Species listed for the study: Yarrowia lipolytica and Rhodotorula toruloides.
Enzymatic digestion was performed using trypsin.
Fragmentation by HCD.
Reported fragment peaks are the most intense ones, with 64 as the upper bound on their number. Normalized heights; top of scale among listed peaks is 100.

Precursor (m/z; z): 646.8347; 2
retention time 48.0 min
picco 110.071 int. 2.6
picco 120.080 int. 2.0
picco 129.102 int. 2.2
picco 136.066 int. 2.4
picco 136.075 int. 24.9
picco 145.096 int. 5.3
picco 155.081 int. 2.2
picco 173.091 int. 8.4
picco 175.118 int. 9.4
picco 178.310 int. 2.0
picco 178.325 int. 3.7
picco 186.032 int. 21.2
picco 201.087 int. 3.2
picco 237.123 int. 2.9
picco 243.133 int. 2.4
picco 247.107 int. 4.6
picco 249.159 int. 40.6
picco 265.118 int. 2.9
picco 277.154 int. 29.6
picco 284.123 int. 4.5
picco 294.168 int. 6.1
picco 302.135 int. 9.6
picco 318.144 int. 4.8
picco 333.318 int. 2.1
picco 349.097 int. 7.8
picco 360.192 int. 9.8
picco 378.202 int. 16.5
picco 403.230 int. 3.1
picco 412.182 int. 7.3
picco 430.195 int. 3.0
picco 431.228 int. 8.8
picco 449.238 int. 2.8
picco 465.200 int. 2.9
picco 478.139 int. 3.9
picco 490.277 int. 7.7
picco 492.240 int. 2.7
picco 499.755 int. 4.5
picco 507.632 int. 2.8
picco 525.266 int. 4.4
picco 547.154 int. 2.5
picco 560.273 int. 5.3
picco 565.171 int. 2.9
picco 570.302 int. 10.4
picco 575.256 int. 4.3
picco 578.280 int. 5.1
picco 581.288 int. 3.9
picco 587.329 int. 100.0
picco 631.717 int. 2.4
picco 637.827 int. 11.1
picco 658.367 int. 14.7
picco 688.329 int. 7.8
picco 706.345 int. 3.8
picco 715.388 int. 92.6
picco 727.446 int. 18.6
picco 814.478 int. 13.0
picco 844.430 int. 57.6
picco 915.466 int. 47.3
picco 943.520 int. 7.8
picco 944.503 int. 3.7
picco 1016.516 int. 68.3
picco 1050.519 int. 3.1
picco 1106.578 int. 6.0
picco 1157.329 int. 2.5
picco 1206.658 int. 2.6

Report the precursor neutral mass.
A neutral mass of 1291.655 Da follows from (m/z − 1.00728) × 2.

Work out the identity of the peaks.
* 175.118 = y1 +R
* 490.277 = y4 +PAF
* 587.329 = y5 +P
* 658.367 = y6 +A
* 715.388 = y7 +G
* 844.430 = y8 +E
* 915.466 = y9 +A
* 1016.516 = y10 +T
* 277.154 = b2 +LY
* 378.202 = b3 +T
* 449.238 = b4 +A
* 578.280 = b5 +E
* 706.345 = b7 +GA
* 570.302 = y5-NH3
* 499.755 = y10-H2O 2+
* 581.288 = y11-H2O 2+
* 360.192 = b3-H2O
* 431.228 = b4-H2O
* 560.273 = b5-H2O
* 688.329 = b7-H2O
* 249.159 = a2
* 637.827 = precursor-H2O 2+
* 145.096 = internal TA-CO
* 155.081 = internal TA-H2O
* 173.091 = internal TA
* 201.087 = internal AE
* 237.123 = internal YT-CO
* 247.107 = internal YT-H2O
* 265.118 = internal YT
* 284.123 = internal TAE-H2O
* 302.135 = internal TAE
* 465.200 = internal YTAE
* 120.080 = imm F
* 136.075 = imm Y

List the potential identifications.
LYTAEGAPPAFR (prob. 99%)

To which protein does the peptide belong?
Small ribosomal subunit protein mS33 (FGENESH: predicted gene_7.183, A0A0K3CH63, Rhodotorula toruloides), residues 121 to 132.

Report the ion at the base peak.
m/z 587.329 corresponds to y5, i.e. the last 5 residues (PPAFR), charge 1+.

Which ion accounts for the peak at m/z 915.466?
It is y9 at m/z 915.466: the last 9 residues (AEGAPPAFR), charge 1+.